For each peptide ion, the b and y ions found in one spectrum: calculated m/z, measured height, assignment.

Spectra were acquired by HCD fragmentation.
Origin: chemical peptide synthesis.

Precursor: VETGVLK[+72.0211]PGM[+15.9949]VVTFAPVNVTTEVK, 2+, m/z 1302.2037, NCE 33
(229.118,170) b2
(246.181,103) y2
(330.166,68) b3
(387.187,302) b4
(476.271,162) y4
(486.256,288) b5
(577.319,220) y5
(599.340,220) b6
(676.388,74) y6
(700.379,248) b13 2+
(790.430,180) y7
(799.456,218) b7
(902.979,115) y17 2+
(986.552,1000) y9
(1057.589,365) y10
(1204.657,167) y11
(1305.705,523) y12
(1404.773,201) y13
(1503.842,126) y14
(1804.951,477) y17

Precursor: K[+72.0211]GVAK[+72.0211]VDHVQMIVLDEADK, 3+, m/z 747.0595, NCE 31
(147.113,317) y1
(167.092,16) y3 2+
(179.110,8) b3 2+
(258.145,798) b2
(262.140,256) y2
(289.127,4) y5 2+
(333.177,270) y3
(357.213,1000) b3
(428.250,216) b4
(451.745,15) y8 2+
(462.219,307) y4
(490.264,388) b8 2+
(517.265,23) y9 2+
(539.798,83) b9 2+
(577.246,207) y5
(603.828,362) b10 2+
(628.366,130) b5
(669.348,238) b11 2+
(690.330,350) y6
(699.358,121) y12 2+
(725.890,54) b12 2+
(756.872,179) y13 2+
(775.424,6) b13 2+
(789.399,353) y7
(806.406,165) y14 2+
(842.462,109) b7
(889.479,64) b15 2+
(902.483,205) y8
(906.464,277) y15 2+
(941.983,636) y16 2+
(979.521,61) b8
(989.519,10) b17 2+
(991.517,208) y17 2+
(1020.028,510) y18 2+
(1033.523,332) y9
(1078.589,40) b9
(1161.582,283) y10
(1206.648,105) b10
(1260.650,118) y11
(1337.688,62) b11
(1397.709,14) y12
(1450.772,28) b12
(1512.736,57) y13
(1549.841,11) b13
(1611.805,48) y14
(1777.952,9) b15

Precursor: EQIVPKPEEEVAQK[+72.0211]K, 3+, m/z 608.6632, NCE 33
(147.113,61) y1
(258.108,248) b2
(323.200,13) y5 2+
(347.229,179) y2
(371.193,60) b3
(452.243,63) y7 2+
(470.261,6) b4
(475.287,81) y3
(546.325,253) y4
(565.290,357) y9 2+
(629.338,138) y10 2+
(645.393,117) y5
(677.864,481) y11 2+
(727.398,231) y12 2+
(774.436,80) y6
(783.940,37) y13 2+
(903.478,89) y7
(1032.521,68) y8
(1129.573,1000) y9
(1179.589,7) b10
(1257.668,38) y10
(1354.721,77) y11

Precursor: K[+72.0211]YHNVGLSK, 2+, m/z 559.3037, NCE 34
(147.113,479) y1
(234.145,937) y2
(308.148,23) b4 2+
(347.229,99) y3
(357.682,32) b5 2+
(364.187,167) b2
(377.714,629) y7 2+
(386.193,126) b6 2+
(404.250,360) y4
(459.246,150) y8 2+
(486.251,25) b8 2+
(501.246,386) b3
(503.319,222) y5
(615.289,320) b4
(617.362,555) y6
(714.357,345) b5
(754.421,1000) y7
(771.378,673) b6
(884.462,378) b7
(917.484,330) y8
(971.495,108) b8

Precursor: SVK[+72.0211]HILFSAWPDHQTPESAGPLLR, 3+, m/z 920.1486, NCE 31
(175.119,1000) y1
(187.108,132) b2
(278.184,9) y5 2+
(288.203,97) y2
(319.187,10) b5 2+
(387.224,287) b3
(401.287,7) y3
(470.267,63) y9 2+
(498.340,11) y4
(524.283,655) b4
(555.361,216) y5
(626.398,4) y6
(637.367,353) b5
(653.349,201) y12 2+
(713.430,87) y7
(750.451,89) b6
(759.389,407) y14 2+
(842.473,78) y8
(852.429,98) y15 2+
(859.936,153) b14 2+
(887.947,32) y16 2+
(897.519,147) b7
(910.460,109) b15 2+
(931.463,169) y17 2+
(939.526,828) y9
(984.551,27) b8
(1004.997,202) y18 2+
(1040.573,606) y10
(1061.539,346) y19 2+
(1118.081,223) y20 2+
(1131.053,9) b20 2+
(1168.632,83) y11
(1186.611,66) y21 2+
(1241.668,123) b10
(1305.691,21) y12
(1420.718,43) y13
(1453.747,21) b12
(1517.771,157) y14
(1590.806,46) b13
(1819.913,16) b15

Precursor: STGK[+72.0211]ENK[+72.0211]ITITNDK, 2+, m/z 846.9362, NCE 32
(147.113,1000) y1
(189.087,106) b2
(376.183,246) y3
(477.230,557) y4
(590.314,83) y5
(691.362,423) y6
(803.420,276) y13 2+
(804.446,390) y7
(889.426,107) b7
(1002.510,17) b8
(1004.562,148) y8
(1103.558,78) b9
(1247.648,318) y10
(1447.764,91) y11

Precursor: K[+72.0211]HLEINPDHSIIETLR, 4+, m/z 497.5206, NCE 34
(175.119,374) y1
(288.203,133) y2
(290.658,98) b4 2+
(302.168,13) b7 3+
(316.192,13) y5 2+
(338.182,922) b2
(347.200,15) b5 2+
(389.251,500) y3
(404.222,14) b6 2+
(451.266,523) b3
(484.780,318) y8 2+
(518.293,826) y4
(542.293,86) y9 2+
(578.791,104) b9 2+
(580.309,1000) b4
(590.820,333) y10 2+
(622.307,181) b10 2+
(631.377,469) y5
(647.841,93) y11 2+
(678.849,30) b11 2+
(693.393,370) b5
(704.383,38) y12 2+
(744.461,285) y6
(807.436,98) b6
(831.493,525) y7
(968.552,240) y8
(1019.516,102) b8
(1083.579,82) y9

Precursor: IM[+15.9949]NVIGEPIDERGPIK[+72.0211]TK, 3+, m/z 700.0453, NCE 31
(147.113,178) y1
(248.160,308) y2
(261.127,813) b2
(375.170,443) b3
(436.272,17) y7 2+
(448.277,222) y3
(474.238,377) b4
(500.793,246) y8 2+
(558.306,41) y9 2+
(587.322,53) b5
(614.848,11) y10 2+
(644.344,15) b6
(663.375,660) y11 2+
(692.350,42) b12 2+
(715.435,42) y6
(727.896,109) y12 2+
(756.407,925) y13 2+
(773.386,25) b7
(812.949,1000) y14 2+
(862.483,226) y15 2+
(871.536,40) y7
(919.505,527) y16 2+
(925.988,10) b16 2+
(976.512,3) b17 2+
(993.022,35) y17 2+
(1000.579,123) y8
(1115.605,35) y9
(1228.690,54) y10
(1325.742,225) y11
(1383.694,7) b12
(1454.785,8) y12
(1511.806,117) y13
(1624.891,26) y14